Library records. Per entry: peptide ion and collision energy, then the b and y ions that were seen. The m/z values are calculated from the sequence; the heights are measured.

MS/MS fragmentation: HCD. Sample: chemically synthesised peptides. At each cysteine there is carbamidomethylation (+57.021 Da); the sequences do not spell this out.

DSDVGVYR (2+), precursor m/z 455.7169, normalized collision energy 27
175.119	65	y1
203.066	120	b2
297.174	17	y5++
318.093	349	b3
338.182	101	y2
417.162	30	b4
437.251	73	y3
474.183	24	b5
494.272	999	y4
573.251	5	b6
593.341	258	y5
708.367	331	y6
795.400	11	y7

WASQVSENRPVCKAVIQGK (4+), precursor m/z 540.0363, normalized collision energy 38
147.113	803	y1
204.134	495	y2
258.124	248	b2
332.193	468	y3
445.277	690	y4
544.345	264	y5
572.283	93	b5
615.382	477	y6
659.315	87	b6
685.390	357	y12++
743.477	143	y7
749.912	254	y13++
793.428	999	y14++
842.962	711	y15++

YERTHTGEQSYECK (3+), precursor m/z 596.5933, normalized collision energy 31
147.113	431	y1
307.143	999	y2
344.164	438	b5++
394.688	506	b6++
423.199	247	b7++
436.186	186	y3
487.720	512	b8++
551.229	180	y9++
551.749	564	b9++
595.265	402	b10++
599.249	239	y4
676.797	101	b11++
686.281	601	y5
687.321	691	b5
741.318	645	b12++
748.333	153	y12++
812.855	123	y13++
814.340	395	y6
821.334	193	b13++
845.390	106	b7
943.383	170	y7
974.433	159	b8
1000.404	431	y8
1101.452	143	y9

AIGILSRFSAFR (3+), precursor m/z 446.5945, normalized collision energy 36
175.119	210	y1
185.128	88	b2
242.150	39	b3
322.187	31	y2
392.217	16	y6++
393.224	19	y3
435.733	49	y7++
480.257	48	y4
492.275	170	y8++
548.817	46	y9++
577.327	999	y10++
627.325	136	y5
633.870	50	y11++

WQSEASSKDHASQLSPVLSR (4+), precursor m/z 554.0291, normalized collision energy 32
175.119	23	y1
262.151	32	y2
286.182	316	y5++
315.145	108	b2
329.698	43	y6++
375.235	210	y3
402.177	8	b3
438.862	10	b12+++
474.303	169	y4
519.243	7	b14+++
531.220	11	b4
548.253	25	b15+++
571.356	999	y5
578.755	8	b10++
614.273	13	b11++
657.789	35	b12++
658.388	237	y6
680.332	63	b19+++
721.818	96	b13++
771.472	69	y7
778.360	22	b14++
806.426	23	y15++
821.876	10	b15++
841.945	13	y16++
986.563	8	y9

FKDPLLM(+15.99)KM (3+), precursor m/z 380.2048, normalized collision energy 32
150.058	62	y1
196.102	93	b3++
244.629	17	b4++
269.640	52	y4++
276.171	234	b2
278.153	999	y2
374.708	17	y6++
391.198	759	b3
425.189	564	y3
488.250	442	b4
496.269	17	y8++
538.273	531	y4
601.334	170	b5
651.357	21	y5
748.410	47	y6

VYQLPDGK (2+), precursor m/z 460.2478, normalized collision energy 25
147.113	10	y1
204.134	211	y2
208.611	27	y4++
263.139	483	b2
319.161	35	y3
329.182	57	y6++
391.198	306	b3
410.714	236	y7++
416.214	742	y4
504.282	54	b4
529.298	525	y5
601.334	2	b5
657.357	999	y6
716.361	4	b6
773.383	1	b7
820.420	341	y7

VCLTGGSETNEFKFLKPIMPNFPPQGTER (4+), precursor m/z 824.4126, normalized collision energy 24
175.119	218	y1
260.106	819	b2
373.190	300	b3
392.701	436	y7++
466.235	64	y8++
474.238	286	b4
531.260	64	b5
571.783	194	y10++
637.303	45	y11++
687.342	144	y6
718.364	60	b19+++
742.372	108	y13++
784.395	425	y7
788.729	57	b21+++
806.419	182	y14++
842.406	54	b15++
903.123	42	y23+++
922.130	139	y24+++
936.495	84	y16++
941.137	536	y25+++
974.820	777	y26+++
1012.515	999	y27+++
1045.506	48	y9
1065.858	46	y28+++
1142.559	203	y10
1256.124	87	b22++
1483.736	67	y13

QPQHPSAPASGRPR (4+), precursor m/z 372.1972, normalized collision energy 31
175.119	58	y1
226.119	24	b2
243.151	16	y4++
247.477	126	y7+++
272.172	49	y2
286.667	41	y5++
322.185	162	y6++
332.518	330	y10+++
370.712	999	y7++
378.204	41	y11+++
406.230	296	y8++
449.746	639	y9++
453.241	14	y13+++
485.294	20	y4
498.273	692	y10++
566.802	24	y11++
572.326	64	y5
643.363	66	y6
740.416	90	y7
898.485	21	y9

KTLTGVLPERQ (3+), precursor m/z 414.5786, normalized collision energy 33
147.076	28	y1
230.150	14	b2
265.140	322	y4++
303.178	72	y2
321.682	22	y5++
343.234	36	b3
432.220	117	y3
444.282	22	b4
501.303	114	b5
529.273	999	y4
548.330	1	b10++
600.372	327	b6
642.357	55	y5
713.456	13	b7
798.447	1	y7

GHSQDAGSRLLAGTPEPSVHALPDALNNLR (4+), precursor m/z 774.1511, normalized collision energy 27
175.119	47	y1
195.088	926	b2
282.120	193	b3
288.203	11	y2
402.246	17	y3
410.178	46	b4
448.702	39	b9++
456.749	95	y8++
505.244	74	b10++
513.291	20	y9++
516.289	21	y4
525.205	123	b5
561.786	154	b11++
581.644	30	y16+++
596.242	38	b6
597.305	118	b12++
615.327	21	y17+++
617.339	274	y11++
625.815	74	b13++
629.373	18	y5
658.013	24	y19+++
666.664	464	b20+++
666.873	32	y12++
676.339	238	b14++
690.344	770	b21+++
700.410	171	y6
724.866	14	b15++
728.038	475	b22+++
758.915	358	y14++
760.389	157	b23+++
789.387	233	b16++
798.731	32	b24+++
815.437	41	y7
822.410	19	b25+++
833.454	51	y24+++
857.133	105	y25+++
871.963	156	y16++
881.429	67	b18++
895.475	81	y26+++
912.490	999	y8
930.964	93	b19++
938.161	85	y27+++
950.997	53	y18++
967.172	388	y28+++
986.516	61	y19++
1025.574	218	y9
1091.554	24	b22++
1096.611	176	y10
1233.670	48	y11
1351.671	38	b14

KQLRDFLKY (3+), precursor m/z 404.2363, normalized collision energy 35
182.081	999	y1
257.161	16	b2
263.677	11	b4++
310.176	288	y2
321.190	91	b5++
370.245	14	b3
394.724	98	b6++
421.232	9	y6++
423.260	23	y3
451.266	139	b7++
477.774	86	y7++
515.314	25	b8++
526.346	18	b4
541.803	108	y8++
570.329	13	y4
641.373	49	b5
685.356	3	y5
788.441	74	b6
841.457	6	y6
901.525	203	b7
954.541	4	y7

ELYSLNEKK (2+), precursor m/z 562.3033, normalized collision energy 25
147.113	135	y1
243.134	427	b2
275.208	235	y2
359.708	64	y6++
404.250	40	y3
406.197	69	b3
441.240	497	y7++
493.229	23	b4
497.782	181	y8++
518.293	192	y4
631.377	190	y5
718.409	668	y6
720.356	6	b6
849.399	57	b7
881.473	999	y7
977.494	45	b8
994.557	20	y8